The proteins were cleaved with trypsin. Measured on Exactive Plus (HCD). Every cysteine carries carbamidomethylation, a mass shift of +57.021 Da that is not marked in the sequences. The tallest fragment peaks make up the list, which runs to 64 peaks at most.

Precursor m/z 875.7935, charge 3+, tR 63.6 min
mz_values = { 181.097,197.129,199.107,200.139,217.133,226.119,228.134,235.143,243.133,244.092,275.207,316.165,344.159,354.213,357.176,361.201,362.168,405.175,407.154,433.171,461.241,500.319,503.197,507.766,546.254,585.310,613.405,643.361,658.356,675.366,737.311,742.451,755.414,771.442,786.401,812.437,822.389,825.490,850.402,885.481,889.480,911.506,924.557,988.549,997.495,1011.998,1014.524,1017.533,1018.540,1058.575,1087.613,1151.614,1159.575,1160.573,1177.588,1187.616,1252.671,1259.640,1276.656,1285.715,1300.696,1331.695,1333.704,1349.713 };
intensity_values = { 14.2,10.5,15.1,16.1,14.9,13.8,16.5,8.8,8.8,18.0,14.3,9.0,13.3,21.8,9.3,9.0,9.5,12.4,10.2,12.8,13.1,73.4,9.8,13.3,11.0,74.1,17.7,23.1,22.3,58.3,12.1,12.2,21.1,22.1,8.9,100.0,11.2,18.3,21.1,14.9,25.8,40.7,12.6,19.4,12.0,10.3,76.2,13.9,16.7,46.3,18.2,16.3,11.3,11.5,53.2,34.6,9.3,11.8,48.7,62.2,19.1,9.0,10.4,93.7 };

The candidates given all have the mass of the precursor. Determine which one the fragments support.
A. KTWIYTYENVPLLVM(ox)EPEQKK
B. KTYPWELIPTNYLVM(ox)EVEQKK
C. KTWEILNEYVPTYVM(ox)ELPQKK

The answer is KTWEILNEYVPTYVM(ox)ELPQKK, option C. Count of matched b and y ions: 1 for A, 1 for B and 17 for C.

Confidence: very high, 99%
Fragment annotation:
275.21: y2 +KK
500.32: y4 +PQ
613.41: y5 +L
742.45: y6 +E
889.48: y7 +M(ox)
988.55: y8 +V
1151.61: y9 +Y
1252.67: y10 +T
1349.71: y11 +P
675.37: y11(2+)
658.36: b5
771.44: b6 +L
885.48: b7 +N
1014.52: b8 +E
507.77: b8(2+)
1177.59: b9 +Y
1276.66: b10 +V
924.56: y8-CH4SO
1087.61: y9-CH4SO
1285.72: y11-CH4SO
1331.70: y11-H2O
643.36: y11-CH4SO(2+)
997.50: b8-NH3
1159.58: b9-H2O
1259.64: b10-NH3
181.10: internal-PT-H2O
197.13: internal-VP
199.11: internal-PT
200.14: internal-LN-CO
226.12: internal-PQ
228.13: internal-LN
243.13: internal-EI
244.09: internal-NE
344.16: internal-PTY-H2O
354.21: internal-PQK
357.18: internal-LNE
362.17: internal-PTY
407.15: internal-NEY
461.24: internal-YVPT
1160.57: b9-H2O M+1